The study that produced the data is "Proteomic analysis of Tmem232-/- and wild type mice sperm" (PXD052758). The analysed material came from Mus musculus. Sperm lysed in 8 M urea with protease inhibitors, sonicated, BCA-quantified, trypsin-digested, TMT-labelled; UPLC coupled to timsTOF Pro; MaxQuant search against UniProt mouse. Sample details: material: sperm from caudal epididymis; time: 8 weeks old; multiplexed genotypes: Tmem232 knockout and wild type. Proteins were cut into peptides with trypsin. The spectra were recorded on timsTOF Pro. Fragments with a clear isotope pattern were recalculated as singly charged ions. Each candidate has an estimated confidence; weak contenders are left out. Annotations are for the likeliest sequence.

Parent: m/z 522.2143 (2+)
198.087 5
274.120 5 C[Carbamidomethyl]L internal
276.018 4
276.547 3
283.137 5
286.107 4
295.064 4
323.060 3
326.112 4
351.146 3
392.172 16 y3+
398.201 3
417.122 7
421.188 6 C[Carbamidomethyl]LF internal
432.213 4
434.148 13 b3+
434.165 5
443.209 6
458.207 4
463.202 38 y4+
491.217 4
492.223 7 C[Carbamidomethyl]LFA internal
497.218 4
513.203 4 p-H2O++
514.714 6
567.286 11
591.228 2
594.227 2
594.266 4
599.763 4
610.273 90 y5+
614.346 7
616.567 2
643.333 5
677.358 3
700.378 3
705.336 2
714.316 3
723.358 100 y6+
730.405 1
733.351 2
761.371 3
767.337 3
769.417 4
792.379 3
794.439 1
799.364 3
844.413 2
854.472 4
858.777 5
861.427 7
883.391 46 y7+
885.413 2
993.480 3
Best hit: C[Carbamidomethyl]C[Carbamidomethyl]LFAC[Carbamidomethyl]GR, probability 99%
PTMs: carbamidomethylation on C1, carbamidomethylation on C2 and carbamidomethylation on C6
Formula: C41H66N14O12S3
Theoretical neutral mass: 1042.4147 Da
Error: -0.6 ppm
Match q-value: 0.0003
Protein match: WAP four-disulfide core domain protein 6B (Wfdc6b, F6ULY1)
Taxon: Mus musculus
Observed mass: 1042.414 Da